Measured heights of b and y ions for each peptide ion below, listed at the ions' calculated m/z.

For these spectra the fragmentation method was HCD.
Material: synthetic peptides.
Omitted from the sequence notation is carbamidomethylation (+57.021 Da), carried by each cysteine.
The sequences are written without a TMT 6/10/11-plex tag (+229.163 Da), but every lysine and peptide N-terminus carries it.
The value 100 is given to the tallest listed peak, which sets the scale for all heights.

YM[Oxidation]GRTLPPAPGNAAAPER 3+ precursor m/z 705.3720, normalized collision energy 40
* 175.119, 87 <y1>
* 304.162, 2 <y2>
* 377.199, 8 <b4 2+>
* 393.234, 18 <b1>
* 401.214, 27 <y3>
* 427.723, 5 <b5 2+>
* 441.725, 18 <y9 2+>
* 472.251, 19 <y4>
* 477.244, 2 <y10 2+>
* 484.265, 5 <b6 2+>
* 525.770, 3 <y11 2+>
* 532.792, 5 <b7 2+>
* 540.269, 3 <b2>
* 543.289, 23 <y5>
* 574.296, 42 <y12 2+>
* 581.318, 5 <b8 2+>
* 597.290, 2 <b3>
* 614.326, 20 <y6>
* 616.837, 14 <b9 2+>
* 693.874, 3 <b11 2+>
* 728.369, 13 <y7>
* 750.895, 13 <b12 2+>
* 759.413, 4 <y15 2+>
* 785.390, 33 <y8>
* 786.414, 18 <b13 2+>
* 787.924, 12 <y16 2+>
* 821.932, 4 <b14 2+>
* 854.439, 2 <b5>
* 857.451, 2 <b15 2+>
* 882.443, 100 <y9>
* 953.480, 29 <y10>
* 967.523, 3 <b6>
* 970.499, 2 <b17 2+>
* 1050.533, 68 <y11>
* 1147.585, 83 <y12>
* 1232.666, 3 <b9>
* 1260.670, 20 <y13>
* 1361.717, 12 <y14>

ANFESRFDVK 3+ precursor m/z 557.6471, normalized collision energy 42
* 301.207, 32 <b1>
* 376.276, 84 <y1>
* 415.250, 61 <b2>
* 447.274, 4 <y5 2+>
* 467.751, 20 <b6 2+>
* 475.344, 100 <y2>
* 490.790, 76 <y6 2+>
* 541.285, 1 <b7 2+>
* 555.311, 3 <y7 2+>
* 562.319, 49 <b3>
* 590.371, 35 <y3>
* 598.799, 60 <b8 2+>
* 628.845, 3 <y8 2+>
* 648.333, 4 <b9 2+>
* 685.867, 8 <y9 2+>
* 691.361, 51 <b4>
* 737.440, 28 <y4>
* 778.393, 10 <b5>
* 1196.590, 2 <b8>

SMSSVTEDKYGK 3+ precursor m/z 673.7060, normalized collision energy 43
* 317.202, 100 <b1>
* 376.276, 47 <y1>
* 433.297, 89 <y2>
* 448.243, 51 <b2>
* 477.313, 72 <y4 2+>
* 534.826, 15 <y5 2+>
* 535.275, 54 <b3>
* 596.361, 71 <y3>
* 599.348, 11 <y6 2+>
* 622.307, 86 <b4>
* 649.871, 6 <y7 2+>
* 712.379, 9 <b9 2+>
* 721.375, 35 <b5>
* 786.438, 7 <y10 2+>
* 822.423, 22 <b6>
* 951.465, 14 <b7>
* 953.618, 7 <y4>
* 1066.492, 35 <b8>
* 1298.736, 6 <y7>

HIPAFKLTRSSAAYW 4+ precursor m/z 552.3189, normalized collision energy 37
* 184.118, 2 <b1 2+>
* 205.097, 44 <y1>
* 289.187, 1 <b3 2+>
* 324.705, 2 <b4 2+>
* 367.229, 46 <b1>
* 368.160, 9 <y2>
* 384.915, 2 <b6 3+>
* 422.609, 1 <b7 3+>
* 480.313, 30 <b2>
* 508.326, 4 <b9 3+>
* 537.336, 1 <b10 3+>
* 566.347, 11 <b11 3+>
* 576.868, 3 <b6 2+>
* 577.366, 2 <b3>
* 590.026, 53 <b12 3+>
* 613.705, 100 <b13 3+>
* 633.410, 2 <b7 2+>
* 648.403, 1 <b4>
* 668.059, 26 <b14 3+>
* 706.398, 1 <y10 2+>
* 779.933, 2 <y11 2+>
* 815.451, 2 <y12 2+>
* 849.017, 2 <b11 2+>
* 863.978, 7 <y13 2+>
* 884.535, 11 <b12 2+>
* 920.054, 16 <b13 2+>

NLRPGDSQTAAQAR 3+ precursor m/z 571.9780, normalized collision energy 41
* 175.119, 73 <y1>
* 246.156, 12 <y2>
* 307.203, 24 <b3 2+>
* 344.213, 41 <b1>
* 373.201, 1 <y7 2+>
* 374.215, 9 <y3>
* 384.240, 4 <b5 2+>
* 441.753, 100 <b6 2+>
* 445.252, 27 <y4>
* 457.297, 37 <b2>
* 485.269, 15 <b7 2+>
* 516.289, 44 <y5>
* 549.299, 32 <b8 2+>
* 551.268, 7 <y11 2+>
* 599.823, 49 <b9 2+>
* 617.337, 53 <y6>
* 629.318, 4 <y12 2+>
* 635.341, 69 <b10 2+>
* 670.860, 39 <b11 2+>
* 685.860, 9 <y13 2+>
* 734.889, 19 <b12 2+>
* 745.395, 17 <y7>
* 832.427, 80 <y8>
* 882.500, 7 <b6>
* 947.454, 8 <y9>
* 1004.476, 11 <y10>
* 1101.528, 60 <y11>
* 1198.638, 3 <b9>
* 1269.675, 1 <b10>
* 1340.712, 5 <b11>

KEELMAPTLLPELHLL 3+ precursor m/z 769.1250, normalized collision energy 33
* 245.186, 2 <y2>
* 294.218, 1 <b1 2+>
* 358.739, 2 <b2 2+>
* 382.245, 19 <y3>
* 423.260, 8 <b3 2+>
* 479.802, 9 <b4 2+>
* 495.329, 6 <y4>
* 545.323, 22 <b5 2+>
* 573.350, 2 <y10 2+>
* 580.841, 39 <b6 2+>
* 629.367, 3 <b7 2+>
* 679.891, 32 <b8 2+>
* 721.424, 16 <y6>
* 736.433, 81 <b9 2+>
* 792.975, 100 <b10 2+>
* 834.508, 3 <y7>
* 845.513, 1 <b3>
* 906.023, 28 <b12 2+>
* 947.592, 1 <y8>
* 958.597, 2 <b4>
* 962.565, 13 <b13 2+>
* 1031.095, 1 <b14 2+>
* 1089.638, 4 <b5>
* 1145.693, 5 <y10>
* 1160.675, 10 <b6>
* 1216.730, 2 <y11>
* 1471.859, 1 <b9>
* 1584.943, 3 <b10>

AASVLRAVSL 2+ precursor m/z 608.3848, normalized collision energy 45
* 132.102, 11 <y1>
* 219.134, 24 <y2>
* 301.207, 34 <b1>
* 372.244, 22 <b2>
* 414.269, 35 <b6 2+>
* 449.787, 8 <b7 2+>
* 458.285, 3 <y9 2+>
* 459.276, 63 <b3>
* 499.321, 7 <b8 2+>
* 542.837, 7 <b9 2+>
* 545.341, 10 <y5>
* 558.345, 100 <b4>
* 658.425, 6 <y6>
* 671.429, 27 <b5>
* 757.493, 4 <y7>
* 844.525, 6 <y8>
* 898.567, 2 <b7>
* 915.562, 9 <y9>

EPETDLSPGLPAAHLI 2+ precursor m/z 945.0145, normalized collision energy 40
* 132.102, 1 <y1>
* 245.186, 5 <y2>
* 359.213, 97 <b1>
* 382.245, 29 <y3>
* 453.282, 5 <y4>
* 456.266, 5 <b2>
* 524.319, 2 <y5>
* 585.308, 23 <b3>
* 621.372, 16 <y6>
* 686.356, 9 <b4>
* 801.383, 100 <b5>
* 888.530, 5 <y9>
* 914.467, 41 <b6>
* 1001.499, 72 <b7>
* 1098.552, 2 <b8>
* 1155.573, 29 <b9>
* 1268.657, 20 <b10>
* 1436.747, 3 <b12>
* 1507.784, 2 <b13>

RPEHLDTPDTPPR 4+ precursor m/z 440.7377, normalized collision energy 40
* 175.119, 35 <y1>
* 185.116, 7 <y3 2+>
* 250.480, 3 <b4 3+>
* 272.172, 27 <y2>
* 306.687, 26 <b3 2+>
* 326.517, 11 <b6 3+>
* 341.680, 2 <y6 2+>
* 369.224, 38 <y3>
* 375.216, 52 <b4 2+>
* 386.271, 5 <b1>
* 431.758, 18 <b5 2+>
* 470.272, 35 <y4>
* 489.272, 100 <b6 2+>
* 539.796, 8 <b7 2+>
* 585.299, 12 <y5>
* 588.322, 1 <b8 2+>
* 612.367, 8 <b3>
* 645.836, 5 <b9 2+>
* 682.352, 4 <y6>
* 749.426, 8 <b4>
* 977.537, 3 <b6>

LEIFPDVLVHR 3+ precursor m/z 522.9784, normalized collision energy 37
* 156.593, 1 <y2 2+>
* 175.119, 21 <y1>
* 206.127, 1 <y3 2+>
* 262.669, 3 <y4 2+>
* 312.178, 9 <y2>
* 343.254, 10 <b1>
* 411.246, 31 <y3>
* 418.243, 16 <y7 2+>
* 472.297, 94 <b2>
* 524.330, 39 <y4>
* 585.381, 100 <b3>
* 623.399, 38 <y5>
* 732.449, 45 <b4>
* 738.426, 36 <y6>
* 835.478, 58 <y7>
* 944.529, 23 <b6>
* 982.547, 1 <y8>
* 1043.597, 4 <b7>

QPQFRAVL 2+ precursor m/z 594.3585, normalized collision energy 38
* 132.102, 3 <y1>
* 231.170, 11 <y2>
* 302.207, 4 <y3>
* 358.229, 100 <b1>
* 415.748, 2 <y7 2+>
* 443.758, 43 <b5 2+>
* 455.282, 2 <b2>
* 479.277, 15 <b6 2+>
* 528.811, 16 <b7 2+>
* 583.340, 34 <b3>
* 605.377, 7 <y5>
* 730.409, 10 <b4>
* 733.436, 3 <y6>
* 830.488, 100 <y7>

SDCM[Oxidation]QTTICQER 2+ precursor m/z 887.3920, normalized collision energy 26
* 175.119, 39 <y1>
* 304.162, 6 <y2>
* 317.202, 15 <b1>
* 432.220, 100 <y3>
* 592.260, 33 <b3>
* 705.335, 7 <y5>
* 739.295, 7 <b4>
* 806.383, 15 <y6>
* 867.354, 10 <b5>
* 968.401, 7 <b6>
* 1035.489, 11 <y8>
* 1069.449, 14 <b7>
* 1182.533, 32 <b8>
* 1342.564, 57 <b9>
* 1457.582, 10 <y11>
* 1470.622, 4 <b10>
* 1599.665, 21 <b11>